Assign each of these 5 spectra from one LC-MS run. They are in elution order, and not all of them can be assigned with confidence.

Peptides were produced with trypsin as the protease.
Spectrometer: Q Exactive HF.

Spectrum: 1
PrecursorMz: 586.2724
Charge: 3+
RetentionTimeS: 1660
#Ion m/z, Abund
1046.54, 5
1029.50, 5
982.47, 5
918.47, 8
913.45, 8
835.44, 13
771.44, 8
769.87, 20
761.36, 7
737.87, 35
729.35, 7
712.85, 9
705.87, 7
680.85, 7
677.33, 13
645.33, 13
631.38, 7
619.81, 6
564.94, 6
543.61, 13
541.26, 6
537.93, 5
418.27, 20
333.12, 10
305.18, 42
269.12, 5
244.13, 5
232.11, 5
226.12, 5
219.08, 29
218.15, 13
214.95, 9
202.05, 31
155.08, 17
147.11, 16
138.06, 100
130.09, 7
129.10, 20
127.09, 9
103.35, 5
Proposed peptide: AM[+15.9949]NADKQMGM[+31.9898]NVISAK (prob. 45%); or AM[+15.9949]NADKQM[+31.9898]GMNVISAK (prob. 40%)
Positional isomers that this scan does not fully resolve.
Fragment assignments (best match): 129.10 y1-H2O, 130.09 y1-NH3, 147.11 y1, 155.08 b2-CH4SO, 218.15 y2, 219.08 b2, 269.12 b3-CH4SO, 305.18 y3, 333.12 b3, 418.27 y4, 564.94 precursor-CH4SO 3+, 619.81 y11 2+, 631.38 y6, 677.33 y12 2+, 712.85 y13 2+, 761.36 y14-NH3 2+, 769.87 y14 2+, 982.47 y9

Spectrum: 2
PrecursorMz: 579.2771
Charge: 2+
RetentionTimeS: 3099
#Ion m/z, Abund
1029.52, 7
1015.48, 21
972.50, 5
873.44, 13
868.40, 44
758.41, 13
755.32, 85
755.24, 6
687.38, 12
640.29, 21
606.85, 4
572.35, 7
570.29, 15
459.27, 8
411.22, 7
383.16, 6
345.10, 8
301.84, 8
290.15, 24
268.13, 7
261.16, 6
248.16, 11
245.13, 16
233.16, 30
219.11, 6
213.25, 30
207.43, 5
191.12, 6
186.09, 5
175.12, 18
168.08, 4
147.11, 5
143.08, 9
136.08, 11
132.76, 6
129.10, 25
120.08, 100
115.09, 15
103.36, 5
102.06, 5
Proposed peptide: AAFLN[+0.9840]NDYTK (prob. 95%)
Fragment assignments: 115.09 a2, 120.08 imm. F, 129.10 y1-H2O, 136.08 imm. Y, 143.08 b2, 147.11 y1, 191.12 internal AF-CO, 219.11 internal AF, 233.16 internal FL-CO, 248.16 y2, 261.16 internal FL, 290.15 b3, 345.10 internal N[+0.9840]ND, 411.22 y3, 640.29 y5, 755.32 y6, 868.40 y7, 1015.48 y8

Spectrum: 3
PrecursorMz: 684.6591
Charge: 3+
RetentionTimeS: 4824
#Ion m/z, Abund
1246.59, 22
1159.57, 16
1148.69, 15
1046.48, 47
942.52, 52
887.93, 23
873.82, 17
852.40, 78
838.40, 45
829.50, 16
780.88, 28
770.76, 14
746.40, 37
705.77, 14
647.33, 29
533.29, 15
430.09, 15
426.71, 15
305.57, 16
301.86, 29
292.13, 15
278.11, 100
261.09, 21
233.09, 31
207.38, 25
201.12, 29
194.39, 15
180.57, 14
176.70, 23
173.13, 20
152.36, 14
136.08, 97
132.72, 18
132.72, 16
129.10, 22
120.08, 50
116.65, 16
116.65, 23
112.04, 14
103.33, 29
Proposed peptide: YNVN[+0.9840]GGSISIGHPFGMTGSR (prob. 90%)
Fragment assignments: 120.08 imm. F, 136.08 imm. Y, 173.13 internal SI-CO, 201.12 internal SI, 261.09 b2-NH3, 278.11 b2, 426.71 y8 2+, 780.88 y16 2+, 838.40 y17 2+, 852.40 y8, 887.93 y18 2+, 1046.48 y10, 1159.57 y11, 1246.59 y12

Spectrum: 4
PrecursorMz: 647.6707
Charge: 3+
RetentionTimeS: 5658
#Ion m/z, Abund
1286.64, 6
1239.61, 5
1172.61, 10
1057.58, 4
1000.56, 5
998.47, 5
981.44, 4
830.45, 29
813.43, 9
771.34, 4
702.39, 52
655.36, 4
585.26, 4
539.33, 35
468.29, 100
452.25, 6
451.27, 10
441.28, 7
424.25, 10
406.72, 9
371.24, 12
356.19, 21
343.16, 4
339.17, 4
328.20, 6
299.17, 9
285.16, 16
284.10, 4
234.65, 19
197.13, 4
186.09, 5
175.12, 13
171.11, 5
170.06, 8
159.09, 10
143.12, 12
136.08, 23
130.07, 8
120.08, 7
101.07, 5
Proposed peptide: GLNALWNN[+0.9840]GGIQYAPPVR (prob. 95%)
Fragment assignments: 101.07 imm. Q, 136.08 imm. Y, 143.12 a2, 159.09 imm. W, 171.11 b2, 175.12 y1, 186.09 internal NA, 197.13 internal PV, 234.65 y4 2+, 285.16 b3, 299.17 internal LNA, 328.20 a4, 339.17 b4-NH3, 343.16 internal N[+0.9840]GGI, 356.19 b4, 371.24 y3, 451.27 b5-H2O, 452.25 b5-NH3, 468.29 y4, 539.33 y5, 655.36 b6, 702.39 y6, 813.43 y7-NH3, 830.45 y7, 981.44 b10-NH3, 998.47 b10, 1000.56 y9, 1057.58 y10, 1172.61 y11, 1239.61 b12, 1286.64 y12

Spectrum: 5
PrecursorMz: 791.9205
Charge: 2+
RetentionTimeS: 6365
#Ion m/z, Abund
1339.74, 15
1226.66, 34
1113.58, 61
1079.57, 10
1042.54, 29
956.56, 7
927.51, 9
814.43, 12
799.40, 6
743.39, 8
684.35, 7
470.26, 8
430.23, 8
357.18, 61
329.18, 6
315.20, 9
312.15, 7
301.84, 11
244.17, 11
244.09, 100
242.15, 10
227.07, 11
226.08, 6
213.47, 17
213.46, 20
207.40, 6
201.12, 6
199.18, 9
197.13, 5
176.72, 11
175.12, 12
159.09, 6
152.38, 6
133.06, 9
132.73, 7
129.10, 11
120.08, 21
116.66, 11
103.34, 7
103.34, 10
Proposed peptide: DQLIADLAE[+14.0157]AVDAPK (prob. 80%); or DQLIADLAEAVD[+14.0157]APK (prob. 5%)
Positional isomers that this scan does not fully resolve.
Fragment assignments (best match): 129.10 y1-H2O, 226.08 b2-H2O, 227.07 b2-NH3, 242.15 internal QL, 244.09 b2, 244.17 y2, 315.20 y3, 329.18 a3, 357.18 b3, 430.23 y4, 470.26 b4, 743.39 y7, 814.43 y8, 927.51 y9, 1042.54 y10, 1113.58 y11, 1226.66 y12, 1339.74 y13